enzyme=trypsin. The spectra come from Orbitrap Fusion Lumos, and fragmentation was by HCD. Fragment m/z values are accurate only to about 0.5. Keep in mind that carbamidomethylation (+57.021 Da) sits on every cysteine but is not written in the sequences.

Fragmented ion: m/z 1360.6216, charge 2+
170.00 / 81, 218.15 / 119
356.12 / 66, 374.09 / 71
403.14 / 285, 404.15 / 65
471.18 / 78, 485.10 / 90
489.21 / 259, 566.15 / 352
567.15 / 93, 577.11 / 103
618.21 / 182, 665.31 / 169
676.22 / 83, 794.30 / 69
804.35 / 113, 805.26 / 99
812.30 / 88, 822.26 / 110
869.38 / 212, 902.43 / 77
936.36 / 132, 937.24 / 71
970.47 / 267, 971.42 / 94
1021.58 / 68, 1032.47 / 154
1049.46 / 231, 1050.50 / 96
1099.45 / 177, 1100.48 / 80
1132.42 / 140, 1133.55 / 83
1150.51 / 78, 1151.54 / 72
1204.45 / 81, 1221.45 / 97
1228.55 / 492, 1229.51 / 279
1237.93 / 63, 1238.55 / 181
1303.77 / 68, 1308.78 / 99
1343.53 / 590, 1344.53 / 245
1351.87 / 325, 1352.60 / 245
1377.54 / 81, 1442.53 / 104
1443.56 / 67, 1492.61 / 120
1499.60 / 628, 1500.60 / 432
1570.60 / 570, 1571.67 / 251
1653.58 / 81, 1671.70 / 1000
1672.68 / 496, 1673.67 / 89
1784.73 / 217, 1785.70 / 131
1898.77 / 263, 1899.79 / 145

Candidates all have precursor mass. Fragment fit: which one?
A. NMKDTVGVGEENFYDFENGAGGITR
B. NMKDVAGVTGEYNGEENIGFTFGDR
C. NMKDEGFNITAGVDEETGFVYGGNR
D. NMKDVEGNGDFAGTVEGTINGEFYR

(C)
The b and y ions that match come to 6 for A, 5 for B, 27 for C and 6 for D.

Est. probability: 0.99
Fragment assignments: 218.15 -> a(2), 356.12 -> b(3)-H2O, 374.09 -> b(3), 403.14 -> y(4), 404.15 -> y(4) 13C, 471.18 -> b(4)-H2O, 489.21 -> b(4), 566.15 -> y(5), 567.15 -> y(5) 13C, 618.21 -> b(5), 665.31 -> y(6), 804.35 -> b(7)-H2O, 812.30 -> y(7), 822.26 -> b(7), 869.38 -> y(8), 936.36 -> b(8), 937.24 -> b(8) 13C, 970.47 -> y(9), 971.42 -> y(9) 13C, 1021.58 -> a(9), 1032.47 -> b(9)-NH3, 1049.46 -> b(9), 1050.50 -> b(9) 13C, 1099.45 -> y(10), 1100.48 -> y(10) 13C, 1132.42 -> b(10)-H2O, 1133.55 -> b(10)-H2O 13C, 1150.51 -> b(10), 1204.45 -> b(11)-NH3, 1221.45 -> b(11), 1228.55 -> y(11), 1229.51 -> y(11) 13C, 1238.55 -> y(23)++, 1303.77 -> y(24)++, 1343.53 -> y(12), 1344.53 -> y(12) 13C, 1351.87 -> p-H2O++, 1377.54 -> b(13), 1442.53 -> y(13), 1443.56 -> y(13) 13C, 1492.61 -> b(14), 1499.60 -> y(14), 1500.60 -> y(14) 13C, 1570.60 -> y(15), 1571.67 -> y(15) 13C, 1671.70 -> y(16), 1672.68 -> y(16) 13C, 1784.73 -> y(17), 1785.70 -> y(17) 13C, 1898.77 -> y(18), 1899.79 -> y(18) 13C